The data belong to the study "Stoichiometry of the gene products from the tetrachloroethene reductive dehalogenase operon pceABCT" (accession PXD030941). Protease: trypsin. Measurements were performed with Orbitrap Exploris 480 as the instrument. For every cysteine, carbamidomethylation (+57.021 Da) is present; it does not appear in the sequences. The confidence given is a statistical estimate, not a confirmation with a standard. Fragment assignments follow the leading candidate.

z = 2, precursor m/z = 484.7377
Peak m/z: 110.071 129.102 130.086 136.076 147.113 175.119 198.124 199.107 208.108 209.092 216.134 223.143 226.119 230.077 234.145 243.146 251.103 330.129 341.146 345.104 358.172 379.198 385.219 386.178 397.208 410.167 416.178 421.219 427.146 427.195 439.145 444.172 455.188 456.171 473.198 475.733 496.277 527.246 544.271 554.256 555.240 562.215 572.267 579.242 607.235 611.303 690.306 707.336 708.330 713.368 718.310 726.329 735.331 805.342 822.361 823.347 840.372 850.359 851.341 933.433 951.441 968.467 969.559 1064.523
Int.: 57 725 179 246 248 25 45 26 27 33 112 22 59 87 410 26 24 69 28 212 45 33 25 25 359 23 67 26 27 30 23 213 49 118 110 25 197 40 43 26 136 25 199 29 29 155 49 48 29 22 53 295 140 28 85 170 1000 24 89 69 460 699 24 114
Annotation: 129.102 is y1-18; 130.086 is y1-17; 136.076 is Y immonium; 147.113 is y1; 216.134 is y2-18; 226.119 is b2-17; 230.077 is ND internal; 234.145 is y2; 243.146 is b2; 251.103 is YS internal; 330.129 is DDV internal; 341.146 is b3-17; 345.104 is NDD internal; 358.172 is b3; 379.198 is y3-18; 397.208 is y3; 444.172 is NDDV internal; 455.188 is b4-18; 456.171 is b4-17; 473.198 is b4; 475.733 is prec-18^2; 496.277 is y4; 544.271 is a5; 554.256 is b5-18; 555.240 is b5-17; 572.267 is b5; 611.303 is y5; 707.336 is a6; 718.310 is b6-17; 726.329 is y6; 735.331 is b6; 805.342 is b7-17; 822.361 is b7; 823.347 is y7-17; 840.372 is y7; 968.467 is prec
Leading candidate: KNDDVYSK
Match confidence: confident
PTMs: none; Molecular formula: C41H65N11O16; Theoretical neutral mass: 967.4611 Da; Precursor mass error: -0.2 ppm; Explained intensity: 82%; Order taken from the database: none